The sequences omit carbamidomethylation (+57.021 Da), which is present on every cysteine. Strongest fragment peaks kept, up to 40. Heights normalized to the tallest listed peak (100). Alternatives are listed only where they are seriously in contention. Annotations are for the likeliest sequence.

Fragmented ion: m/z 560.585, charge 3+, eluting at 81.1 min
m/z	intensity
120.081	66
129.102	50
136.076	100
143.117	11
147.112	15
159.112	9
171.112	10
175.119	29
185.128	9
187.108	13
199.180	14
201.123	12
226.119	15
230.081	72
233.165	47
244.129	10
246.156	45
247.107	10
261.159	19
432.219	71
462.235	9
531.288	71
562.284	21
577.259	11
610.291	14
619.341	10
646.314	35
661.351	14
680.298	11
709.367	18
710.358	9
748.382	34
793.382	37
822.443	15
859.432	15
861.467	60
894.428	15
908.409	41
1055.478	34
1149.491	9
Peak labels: [(120.081, "F immonium"), (136.076, "Y immonium"), (175.119, "y1"), (244.129, "int DK"), (246.156, "y2"), (247.107, "b2-CH4SO"), (432.219, "y4"), (462.235, "int ADKF"), (531.288, "y5"), (646.314, "y6"), (793.382, "y7"), (908.409, "y8"), (1055.478, "y9")]
Match: YM[Oxidation]ADKFDFDVGEAR
Estimated confidence: secure, 99%
Formula: C74H106N18O25S
Monoisotopic mass: 1678.7297 Da
Cleavages seen: 8 of 13
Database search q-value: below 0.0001
Species: Mytilus edulis

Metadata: Organism of origin: Mytilus edulis. Recorded for this sample: material: digestive gland mitochondria; extract: phosphoprotein enrichment; treatment: normoxic control. Digestion: trypsin. The instrument was Q Exactive.